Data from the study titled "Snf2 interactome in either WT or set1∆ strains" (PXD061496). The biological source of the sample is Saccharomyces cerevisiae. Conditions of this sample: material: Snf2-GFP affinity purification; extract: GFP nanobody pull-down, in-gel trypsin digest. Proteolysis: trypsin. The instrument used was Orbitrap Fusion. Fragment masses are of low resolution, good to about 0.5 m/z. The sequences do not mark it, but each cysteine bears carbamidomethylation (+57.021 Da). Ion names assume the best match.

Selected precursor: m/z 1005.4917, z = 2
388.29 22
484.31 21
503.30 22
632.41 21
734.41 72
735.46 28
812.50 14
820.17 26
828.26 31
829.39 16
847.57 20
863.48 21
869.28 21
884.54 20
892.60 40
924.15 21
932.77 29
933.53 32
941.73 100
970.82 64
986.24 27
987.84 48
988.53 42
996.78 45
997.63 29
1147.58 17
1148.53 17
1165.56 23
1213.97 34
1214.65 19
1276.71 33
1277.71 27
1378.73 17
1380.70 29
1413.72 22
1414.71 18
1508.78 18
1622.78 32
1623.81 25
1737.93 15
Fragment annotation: 388.29 y3; 503.30 y4; 632.41 y5; 847.57 y7; 1147.58 y9; 1276.71 y10; 1413.72 y11; 828.26 y13²⁺; 892.60 y14²⁺; 484.31 b4; 734.41 b6; 863.48 b7; 1378.73 b11; 1622.78 b13; 932.77 b15²⁺; 1508.78 y12-H2O; 996.78 precursor-H2O²⁺; 735.46 b6 isotope; 1277.71 y10 isotope; 1414.71 y11 isotope; 1623.81 b13 isotope
Call: ILEQIDENWSKEDLQK and a sodium ion in place of a proton (+21.982 Da), position not fixed by the fragments (prob. 90%)
From protein: SWI/SNF complex subunit SWI3 (SWI3, P32591)
Species: Saccharomyces cerevisiae